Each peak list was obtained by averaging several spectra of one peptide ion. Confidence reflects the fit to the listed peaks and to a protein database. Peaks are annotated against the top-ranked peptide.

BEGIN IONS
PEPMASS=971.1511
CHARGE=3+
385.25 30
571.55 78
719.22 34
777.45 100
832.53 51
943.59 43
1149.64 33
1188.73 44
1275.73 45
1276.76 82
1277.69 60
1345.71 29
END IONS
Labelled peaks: 832.53 = y9, 1188.73 = y12 +VEQ, 1275.73 = y13 +S, 777.45 = b7, 1276.76 = b12, 719.22 = b13++ +C[Carbamidomethyl], 943.59 = y10-NH3, 1345.71 = y14-NH3, 1149.64 = a11, 1277.69 = b12 iso1
Call: KLEM[Oxidation]SATPTTTVC[Carbamidomethyl]ISSVEQQGAASLSAK (confidence 0.60); other (confidence 0.40)

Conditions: Species sampled: Zea mays. Fragmentation method: HCD. The fragment scans are low resolution (about ±0.5 m/z).